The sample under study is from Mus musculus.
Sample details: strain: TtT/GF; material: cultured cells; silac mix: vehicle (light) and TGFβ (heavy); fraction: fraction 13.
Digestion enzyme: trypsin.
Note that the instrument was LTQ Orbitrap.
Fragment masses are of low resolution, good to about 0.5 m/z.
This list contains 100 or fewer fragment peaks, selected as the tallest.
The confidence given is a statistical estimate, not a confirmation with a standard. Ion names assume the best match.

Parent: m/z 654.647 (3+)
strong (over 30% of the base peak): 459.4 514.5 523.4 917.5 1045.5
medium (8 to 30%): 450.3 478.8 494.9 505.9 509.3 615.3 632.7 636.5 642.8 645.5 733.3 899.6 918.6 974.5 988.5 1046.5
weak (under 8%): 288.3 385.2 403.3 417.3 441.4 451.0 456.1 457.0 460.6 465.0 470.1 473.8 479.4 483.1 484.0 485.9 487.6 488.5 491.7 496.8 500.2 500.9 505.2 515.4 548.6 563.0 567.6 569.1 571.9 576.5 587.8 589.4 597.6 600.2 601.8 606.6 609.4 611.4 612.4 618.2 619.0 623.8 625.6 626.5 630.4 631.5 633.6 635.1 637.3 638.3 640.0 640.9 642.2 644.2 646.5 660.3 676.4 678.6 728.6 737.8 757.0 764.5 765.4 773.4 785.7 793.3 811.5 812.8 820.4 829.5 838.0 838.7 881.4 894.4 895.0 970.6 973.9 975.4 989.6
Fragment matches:
| m/z | ion |
|---|---|
| 417.3 | y3+ +ELR |
| 589.4 | y5+ +TA |
| 676.4 | y6+ +S |
| 733.3 | y7+ +G |
| 820.4 | y8+ +S |
| 917.5 | y9+ +P |
| 459.4 | y9++ |
| 988.5 | y10+ +A |
| 494.9 | y10++ |
| 576.5 | y11++ +Y |
| 811.5 | b9+ |
| 974.5 | b10+ +Y |
| 1045.5 | b11+ +A |
| 615.3 | b13++ +PS |
| 899.6 | y9-H2O+ |
| 478.8 | b10-H2O++ |
| 514.5 | b11-H2O++ |
| 523.4 | b6+ or b11++ |
| 918.6 | y9+ 13C |
| 975.4 | b10+ 13C |
| 989.6 | y10+ 13C |
| 1046.5 | b11+ 13C |
Sequence: THVAGGSNSYAPSGSTAELR
Confidence: very strong
Chemical formula: C81H128N26O31 | Theoretical neutral mass: 1960.9239 Da | Precursor neutral mass: 1960.919 Da | Stretches of unproven order: T1-S9, T16-A17, E18-R20